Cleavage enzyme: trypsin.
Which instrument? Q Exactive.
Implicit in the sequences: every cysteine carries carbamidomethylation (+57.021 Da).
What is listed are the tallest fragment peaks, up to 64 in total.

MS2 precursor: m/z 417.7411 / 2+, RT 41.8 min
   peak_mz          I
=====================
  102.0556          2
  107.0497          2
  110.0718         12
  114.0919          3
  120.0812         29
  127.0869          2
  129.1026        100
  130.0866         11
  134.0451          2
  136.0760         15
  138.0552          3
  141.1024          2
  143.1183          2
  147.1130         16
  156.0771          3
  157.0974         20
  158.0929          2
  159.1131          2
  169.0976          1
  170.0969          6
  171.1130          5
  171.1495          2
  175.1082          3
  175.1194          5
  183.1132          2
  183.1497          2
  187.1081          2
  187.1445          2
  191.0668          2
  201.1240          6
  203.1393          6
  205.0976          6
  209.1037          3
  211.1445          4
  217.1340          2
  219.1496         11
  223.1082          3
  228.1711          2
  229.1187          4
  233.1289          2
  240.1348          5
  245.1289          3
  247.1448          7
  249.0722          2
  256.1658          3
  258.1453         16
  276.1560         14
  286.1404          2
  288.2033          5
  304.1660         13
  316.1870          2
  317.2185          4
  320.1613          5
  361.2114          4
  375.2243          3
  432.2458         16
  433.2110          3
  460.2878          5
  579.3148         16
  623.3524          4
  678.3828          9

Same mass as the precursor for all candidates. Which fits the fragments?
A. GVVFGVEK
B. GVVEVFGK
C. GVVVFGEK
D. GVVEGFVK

GVVFGVEK, listed as A. Count the b and y ions that match: 8 for A, 5 for B, 6 for C and 5 for D.

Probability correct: 0.99
Identified fragments: 129.1026 = a2 | 120.0812 = imm F | 157.0974 = b2 | 579.3148 = y5 | 258.1453 = y2-H2O | 147.1130 = y1 | 432.2458 = y4 | 276.1560 = y2 | 304.1660 = int VFG | 219.1496 = int VF-CO | 130.0866 = y1-NH3 | 678.3828 = y6 | 247.1448 = int VF | 205.0976 = int FG | 201.1240 = int VE-CO | 229.1187 = int VE | 433.2110 = int FGVE | 256.1658 = b3 | 375.2243 = y3 | 102.0556 = imm E | 228.1711 = a3 | 286.1404 = int GVE